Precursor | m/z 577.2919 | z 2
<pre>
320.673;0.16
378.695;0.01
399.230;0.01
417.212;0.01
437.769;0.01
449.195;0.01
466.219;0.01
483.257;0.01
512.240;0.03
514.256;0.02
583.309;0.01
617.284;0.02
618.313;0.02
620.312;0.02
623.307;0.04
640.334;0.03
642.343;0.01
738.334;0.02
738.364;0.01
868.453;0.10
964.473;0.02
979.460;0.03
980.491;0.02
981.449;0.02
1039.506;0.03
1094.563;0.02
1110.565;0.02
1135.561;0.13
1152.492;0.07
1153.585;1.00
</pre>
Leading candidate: IGDIDGHRDR
Probability correct: 99%
PTMs: none
Molecular formula: C46H76N18O17
Theoretical neutral mass: 1152.5636 Da
Matched intensity: 76%
Bonds covered: 5 of 9
Precursor neutral mass: 1152.569 Da
Labelled peaks:
y4	583.309
y5	640.334
y5^2	320.673
y7	868.453
b4	399.230
b5	514.256
b9	979.460
y5-NH3	623.307
y6-NH3	738.334
y9-NH3^2	512.240
prec	1153.585
internal-DGHR	466.219

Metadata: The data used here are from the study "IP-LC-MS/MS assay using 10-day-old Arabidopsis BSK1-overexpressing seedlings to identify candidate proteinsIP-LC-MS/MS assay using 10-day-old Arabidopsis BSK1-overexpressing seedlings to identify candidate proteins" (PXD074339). The sample originates from Arabidopsis thaliana. Sample conditions: material: seedlings; time: 10 days; extract: anti-GFP immunoprecipitation. The peptides come from proteins digested with trypsin. MS/MS on timsTOF Pro, fragmentation by CID.